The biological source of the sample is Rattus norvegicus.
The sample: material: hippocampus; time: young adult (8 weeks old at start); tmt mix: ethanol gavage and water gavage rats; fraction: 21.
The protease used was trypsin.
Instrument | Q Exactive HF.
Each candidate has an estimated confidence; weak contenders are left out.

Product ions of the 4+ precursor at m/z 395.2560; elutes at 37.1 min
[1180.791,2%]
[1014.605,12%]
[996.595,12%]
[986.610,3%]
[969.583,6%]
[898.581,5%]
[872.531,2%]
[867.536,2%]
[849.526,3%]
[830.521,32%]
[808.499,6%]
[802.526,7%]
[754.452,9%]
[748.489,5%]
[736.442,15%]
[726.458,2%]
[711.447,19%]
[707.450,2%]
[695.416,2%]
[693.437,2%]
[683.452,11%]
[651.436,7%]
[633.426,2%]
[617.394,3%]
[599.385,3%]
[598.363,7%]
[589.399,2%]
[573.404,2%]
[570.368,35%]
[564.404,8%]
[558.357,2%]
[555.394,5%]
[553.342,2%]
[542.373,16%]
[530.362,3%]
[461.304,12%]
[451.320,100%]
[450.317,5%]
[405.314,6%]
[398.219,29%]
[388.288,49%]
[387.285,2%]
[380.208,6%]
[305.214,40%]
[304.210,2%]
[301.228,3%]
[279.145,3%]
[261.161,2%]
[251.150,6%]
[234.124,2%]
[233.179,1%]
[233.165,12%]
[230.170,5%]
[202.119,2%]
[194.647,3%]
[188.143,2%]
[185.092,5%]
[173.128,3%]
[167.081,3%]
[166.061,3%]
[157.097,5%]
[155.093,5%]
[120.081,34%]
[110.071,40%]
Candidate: FIHK(+304.21)PSLK(+304.21) (confidence 99%)
Modified residues: a TMTpro tag on K4 and a TMTpro tag on K8
Elemental formula: C63[13C]14H126N14[15N]4O16
Bonds covered: 6 of 7
Organism: Rattus norvegicus
Order taken from the database: F1-I2
Matched peaks: 110.07 (H immonium), 120.08 (F immonium), 157.10 (internal PS-CO), 167.08 (internal PS-H2O), 185.09 (internal PS), 233.17 (a(2)), 251.15 (internal IH), 261.16 (b(2)), 305.21 (intact tag), 380.21 (b(3)-H2O), 398.22 (b(3)), 451.32 (y(1)), 530.36 (internal K(+304.21)P), 542.37 (internal HK(+304.21)-CO), 564.40 (y(2)), 570.37 (internal HK(+304.21)), 599.39 (internal K(+304.21)PS-H2O), 617.39 (internal K(+304.21)PS), 633.43 (y(3)-H2O), 651.44 (y(3)), 683.45 (internal IHK(+304.21)), 748.49 (y(4)), 754.45 (internal HK(+304.21)PS), 802.53 (a(4)), 830.52 (b(4)), 986.61 (a(6)), 996.60 (b(6)-H2O), 1014.61 (b(6)), 1180.79 (y(5))